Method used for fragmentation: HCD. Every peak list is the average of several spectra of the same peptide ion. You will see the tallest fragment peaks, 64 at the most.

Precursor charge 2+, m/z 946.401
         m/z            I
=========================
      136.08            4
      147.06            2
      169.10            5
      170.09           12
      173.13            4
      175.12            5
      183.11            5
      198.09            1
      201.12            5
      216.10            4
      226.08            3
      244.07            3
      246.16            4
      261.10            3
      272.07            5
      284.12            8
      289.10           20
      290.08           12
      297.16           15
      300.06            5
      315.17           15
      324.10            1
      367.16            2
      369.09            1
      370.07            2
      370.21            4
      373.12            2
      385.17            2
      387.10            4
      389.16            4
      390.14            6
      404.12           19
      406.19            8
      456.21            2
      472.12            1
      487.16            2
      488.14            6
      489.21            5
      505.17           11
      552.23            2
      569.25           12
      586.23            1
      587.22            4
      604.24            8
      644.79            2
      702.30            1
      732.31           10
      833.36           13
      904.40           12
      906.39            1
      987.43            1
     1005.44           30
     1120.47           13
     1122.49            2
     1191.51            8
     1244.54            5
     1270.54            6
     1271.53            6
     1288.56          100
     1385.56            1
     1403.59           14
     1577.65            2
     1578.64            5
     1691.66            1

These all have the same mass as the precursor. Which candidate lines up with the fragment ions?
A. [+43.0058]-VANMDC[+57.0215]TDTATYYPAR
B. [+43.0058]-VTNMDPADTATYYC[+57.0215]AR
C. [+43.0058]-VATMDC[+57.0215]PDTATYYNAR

Option B, [+43.0058]-VTNMDPADTATYYC[+57.0215]AR. Count of matched b and y ions: 2 for A, 16 for B and 4 for C.

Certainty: 99%
Matched peaks: 136.08 imm. Y, 169.10 PA internal, 175.12 y1, 198.09 TN-H2O internal, 216.10 TN internal, 246.16 y2, 284.12 DPA internal, 324.10 YC[+57.0215] internal, 385.17 PADT internal, 389.16 y3-NH3, 406.19 y3, 456.21 PADTA internal, 487.16 YYC[+57.0215] internal, 489.21 b4, 552.23 y4-NH3, 569.25 y4, 586.23 b5-H2O, 587.22 b5-NH3, 604.24 b5, 644.79 y11^2+, 702.30 y12^2+, 732.31 y5, 833.36 y6, 904.40 y7, 987.43 y8-H2O, 1005.44 y8, 1120.47 y9, 1191.51 y10, 1270.54 y11-H2O, 1271.53 y11-NH3, 1288.56 y11, 1385.56 y12-H2O, 1403.59 y12